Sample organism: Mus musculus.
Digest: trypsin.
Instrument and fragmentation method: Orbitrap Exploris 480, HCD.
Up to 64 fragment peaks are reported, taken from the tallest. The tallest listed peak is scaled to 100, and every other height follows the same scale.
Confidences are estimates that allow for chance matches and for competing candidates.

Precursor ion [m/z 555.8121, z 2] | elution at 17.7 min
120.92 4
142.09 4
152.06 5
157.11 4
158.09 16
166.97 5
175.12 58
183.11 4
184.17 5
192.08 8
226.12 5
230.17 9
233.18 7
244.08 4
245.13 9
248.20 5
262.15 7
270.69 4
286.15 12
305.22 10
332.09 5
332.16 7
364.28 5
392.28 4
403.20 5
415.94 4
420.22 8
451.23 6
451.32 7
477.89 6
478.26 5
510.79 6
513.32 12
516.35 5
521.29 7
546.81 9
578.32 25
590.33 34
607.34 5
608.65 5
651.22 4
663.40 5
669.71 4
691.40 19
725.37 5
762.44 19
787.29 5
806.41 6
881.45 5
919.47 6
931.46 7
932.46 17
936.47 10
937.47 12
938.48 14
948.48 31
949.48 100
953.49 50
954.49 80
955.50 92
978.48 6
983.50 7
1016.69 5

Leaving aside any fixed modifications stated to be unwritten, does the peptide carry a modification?
Yes. Modification entry: a TMTpro tag on the N-terminus.

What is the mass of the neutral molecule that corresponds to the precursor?
1109.610 Da, i.e. (m/z − 1.00728) × 2.

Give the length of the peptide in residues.
A total of 8 residues.

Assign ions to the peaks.
175.12: y1 +R, 262.15: y2 +S, 420.22: y4 +AS, 590.33: y6 +GL, 521.29: b2 +[+304.2071]-SE, 578.32: b3 +G, 691.40: b4 +L, 762.44: b5 +A, 157.11: y1-H2O, 158.09: y1-NH3, 245.13: y2-NH3, 332.16: y3-NH3, 403.20: y4-NH3, 663.40: a4, 546.81: precursor-H2O++, 305.22: tag ion

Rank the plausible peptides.
1. [+304.2071]-SEGLASSR (confidence 99%)

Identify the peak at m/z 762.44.
For m/z 762.44, the assignment is b5: the first 5 residues (SEGLA), charge 1+.

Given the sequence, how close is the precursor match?
Since the calculated m/z is 555.8073, the error works out to +8.6 ppm.

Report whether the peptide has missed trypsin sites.
Missed sites: 0.